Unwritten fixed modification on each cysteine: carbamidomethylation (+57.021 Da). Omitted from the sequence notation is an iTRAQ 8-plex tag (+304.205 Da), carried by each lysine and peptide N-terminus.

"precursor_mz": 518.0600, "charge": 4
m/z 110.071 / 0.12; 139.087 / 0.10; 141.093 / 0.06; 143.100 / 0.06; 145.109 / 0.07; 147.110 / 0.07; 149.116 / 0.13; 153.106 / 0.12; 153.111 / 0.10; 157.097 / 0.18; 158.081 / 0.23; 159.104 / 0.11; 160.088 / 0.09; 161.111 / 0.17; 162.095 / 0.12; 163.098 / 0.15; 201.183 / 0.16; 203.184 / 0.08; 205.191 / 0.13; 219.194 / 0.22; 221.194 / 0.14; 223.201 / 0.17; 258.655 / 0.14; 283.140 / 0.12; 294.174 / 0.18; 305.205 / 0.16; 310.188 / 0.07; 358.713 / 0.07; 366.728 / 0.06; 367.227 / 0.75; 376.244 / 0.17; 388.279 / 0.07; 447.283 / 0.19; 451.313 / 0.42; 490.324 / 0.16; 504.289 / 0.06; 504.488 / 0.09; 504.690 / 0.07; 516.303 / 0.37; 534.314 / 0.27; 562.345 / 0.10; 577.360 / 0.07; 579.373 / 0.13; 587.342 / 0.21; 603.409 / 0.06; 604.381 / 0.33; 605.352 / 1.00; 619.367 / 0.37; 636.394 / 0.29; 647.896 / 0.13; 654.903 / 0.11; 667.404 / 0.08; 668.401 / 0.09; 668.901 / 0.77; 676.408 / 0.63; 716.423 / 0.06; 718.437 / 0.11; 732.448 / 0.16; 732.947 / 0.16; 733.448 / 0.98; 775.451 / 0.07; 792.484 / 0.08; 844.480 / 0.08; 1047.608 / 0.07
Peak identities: PGQ internal at 283.140; y3-NH3++ at 310.188; y4-NH3++ at 358.713; y4++ at 367.227; b1 at 376.244; b2 at 447.283; y1 at 451.313; GK internal at 490.324; b3-H2O at 516.303; b3 at 534.314; y2-NH3 at 562.345; a4 at 577.360; y2 at 579.373; b4-H2O at 587.342; IGK internal at 603.409; b7++ at 604.381; b4 at 605.352; y3-NH3 at 619.367; y3 at 636.394; y6++ at 647.896; y7-H2O++ at 667.404; b8++ at 668.901; y7++ at 676.408; y4-NH3 at 716.423; b5 at 718.437; IGKE internal at 732.448; y8++ at 732.947; y4 at 733.448; b6 at 775.451; y5-H2O at 844.480
Interpretation: AASAIGKEPGQK, probability 0.90
Mods: only the fixed ones | Elemental formula: C70[13C]21H157N24[15N]3O26 | Monoisotopic mass: 2068.2409 Da | Error: -14.5 ppm | Observed mass: 2068.211 Da

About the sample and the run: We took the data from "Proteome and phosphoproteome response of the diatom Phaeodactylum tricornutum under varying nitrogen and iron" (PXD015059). Organism(s): Phaeodactylum tricornutum. Sample details: material: cells; fraction: fraction 3. The instrument in this experiment was LTQ Orbitrap Velos.